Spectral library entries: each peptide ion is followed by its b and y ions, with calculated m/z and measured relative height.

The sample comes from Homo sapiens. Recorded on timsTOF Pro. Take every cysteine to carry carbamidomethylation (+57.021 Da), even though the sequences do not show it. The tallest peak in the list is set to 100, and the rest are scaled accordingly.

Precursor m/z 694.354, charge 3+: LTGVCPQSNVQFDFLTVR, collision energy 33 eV
#1 531.260 [55] (b5)
#2 750.414 [58] (y6)
#3 756.371 [87] (b7)
#4 897.483 [60] (y7)
#5 957.446 [100] (b9)
#6 1025.542 [67] (y8)

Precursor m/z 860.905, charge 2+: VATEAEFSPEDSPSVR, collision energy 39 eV
#1 458.272 [100] (y4)
#2 545.304 [84] (y5)
#3 601.283 [61] (b6)
#4 660.331 [91] (y6)
#5 748.351 [25] (b7)
#6 835.383 [66] (b8)
#7 886.427 [65] (y8)
#8 973.458 [61] (y9)
#9 1120.527 [70] (y10)
#10 1176.505 [73] (b11)
#11 1249.570 [37] (y11)
#12 1320.607 [53] (y12)
#13 1449.649 [8] (y13)

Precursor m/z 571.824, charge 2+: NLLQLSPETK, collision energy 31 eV
#1 248.160 [77] (y2)
#2 341.218 [60] (b3)
#3 377.203 [50] (y3)
#4 474.256 [58] (y4)
#5 561.288 [34] (y5)
#6 582.361 [64] (b5)
#7 674.372 [100] (y6)
#8 802.430 [35] (y7)
#9 915.515 [82] (y8)
#10 1028.599 [43] (y9)

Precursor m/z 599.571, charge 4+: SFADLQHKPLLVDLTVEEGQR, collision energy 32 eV
#1 360.199 [91] (y3)
#2 421.172 [65] (b4)
#3 489.242 [100] (y4)
#4 534.256 [45] (b5)
#5 618.284 [36] (y5)
#6 625.848 [43] (b11^2)
#7 717.353 [75] (y6)
#8 732.896 [48] (b13^2)
#9 789.438 [70] (b14^2)
#10 799.373 [37] (b7)
#11 818.400 [64] (y7)
#12 839.962 [36] (b15^2)
#13 927.468 [50] (b8)
#14 931.484 [48] (y8)
#15 1046.511 [54] (y9)
#16 1154.618 [55] (y20^2)
#17 1250.689 [47] (b11)

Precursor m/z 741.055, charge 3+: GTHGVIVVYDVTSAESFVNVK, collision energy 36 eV
#1 452.225 [60] (b5)
#2 459.293 [31] (y4)
#3 565.309 [80] (b6)
#4 606.361 [33] (y5)
#5 664.378 [70] (b7)
#6 693.393 [46] (y6)
#7 763.446 [37] (b8)
#8 808.402 [48] (b16^2)
#9 822.436 [35] (y7)
#10 893.473 [100] (y8)
#11 926.509 [44] (b9)
#12 980.505 [58] (y9)
#13 1041.536 [52] (b10)
#14 1081.552 [36] (y10)
#15 1082.568 [46] (y20^2)
#16 1140.605 [64] (b11)
#17 1180.621 [46] (y11)
#18 1295.648 [59] (y12)

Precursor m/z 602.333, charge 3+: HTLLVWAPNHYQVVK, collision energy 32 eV
#1 239.114 [43] (b2)
#2 352.198 [36] (b3)
#3 387.219 [63] (y6^2)
#4 411.237 [47] (b7^2)
#5 444.240 [47] (y7^2)
#6 465.282 [100] (b4)
#7 473.308 [44] (y4)
#8 492.767 [65] (y8^2)
#9 528.285 [62] (y9^2)
#10 564.350 [82] (b5)
#11 585.314 [50] (b10^2)
#12 636.372 [38] (y5)
#13 666.846 [74] (b11^2)
#14 670.859 [34] (y11^2)
#15 727.401 [44] (y12^2)
#16 730.875 [54] (b12^2)
#17 750.430 [40] (b6)
#18 773.430 [41] (y6)
#19 780.410 [39] (b13^2)
#20 783.943 [42] (y13^2)
#21 821.467 [47] (b7)
#22 829.944 [74] (b14^2)
#23 834.467 [42] (y14^2)
#24 887.473 [63] (y7)
#25 918.520 [18] (b8)
#26 984.526 [84] (y8)
#27 1032.562 [10] (b9)
#28 1055.563 [60] (y9)
#29 1241.643 [68] (y10)
#30 1460.743 [4] (b12)

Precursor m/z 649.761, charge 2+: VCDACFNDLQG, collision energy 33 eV
#1 375.133 [69] (b3)
#2 446.170 [48] (b4)
#3 606.201 [100] (b5)
#4 753.269 [58] (b6)
#5 867.312 [32] (b7)
#6 982.339 [59] (b8)

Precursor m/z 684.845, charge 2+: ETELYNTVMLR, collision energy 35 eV
#1 288.203 [53] (y2)
#2 360.140 [62] (b3)
#3 473.224 [92] (b4)
#4 518.312 [34] (y4)
#5 733.403 [100] (y6)
#6 896.466 [70] (y7)
#7 1009.550 [34] (y8)
#8 1138.593 [32] (y9)

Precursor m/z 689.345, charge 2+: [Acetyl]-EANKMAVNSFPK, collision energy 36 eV
#1 391.234 [69] (y3)
#2 478.266 [60] (y4)
#3 592.309 [32] (y5)
#4 616.276 [35] (b5)
#5 786.381 [30] (b7)
#6 900.424 [33] (b8)
#7 987.456 [100] (b9)
#8 1231.578 [21] (b11)